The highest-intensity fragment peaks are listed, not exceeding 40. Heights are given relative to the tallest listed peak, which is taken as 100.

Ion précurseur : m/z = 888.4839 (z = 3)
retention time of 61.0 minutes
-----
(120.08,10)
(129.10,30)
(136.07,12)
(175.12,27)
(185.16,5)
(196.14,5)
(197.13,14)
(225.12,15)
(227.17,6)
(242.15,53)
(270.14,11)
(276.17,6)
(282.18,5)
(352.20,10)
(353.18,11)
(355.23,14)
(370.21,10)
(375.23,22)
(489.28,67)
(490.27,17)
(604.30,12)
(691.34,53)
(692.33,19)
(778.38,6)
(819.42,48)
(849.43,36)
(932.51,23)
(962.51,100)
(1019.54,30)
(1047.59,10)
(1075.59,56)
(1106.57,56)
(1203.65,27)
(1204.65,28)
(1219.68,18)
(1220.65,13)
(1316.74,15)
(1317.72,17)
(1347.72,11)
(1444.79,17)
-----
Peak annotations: 175.12 y1 +R; 276.17 y2 +T; 375.23 y3 +V; 489.28 y4 +N; 604.30 y5 +D; 691.34 y6 +S; 819.42 y7 +K; 932.51 y8 +I; 1019.54 y9 +S; 1106.57 y10 +S; 1219.68 y11 +I; 1347.72 y12 +Q; 778.38 b6; 849.43 b7 +A; 962.51 b8 +L; 1075.59 b9 +I; 1203.65 b10 +Q; 1316.74 b11 +L; 1444.79 b12 +Q; 1047.59 a9; 227.17 LI internal; 242.15 IQ internal; 355.23 LIQ internal; 370.21 QLQ internal; 120.08 immonium F; 1204.65 b10 isotope
Interpretation: [Acetyl]-MTSFRLALIQLQISSIKSDNVTR
Confidence: near certain
Elemental formula: C116H199N33O36S; Error: -6.7 ppm; Observed mass: 2662.430 Da

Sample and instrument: The sample under study is from Homo sapiens. Enzyme: trypsin. The method of fragmentation was HCD.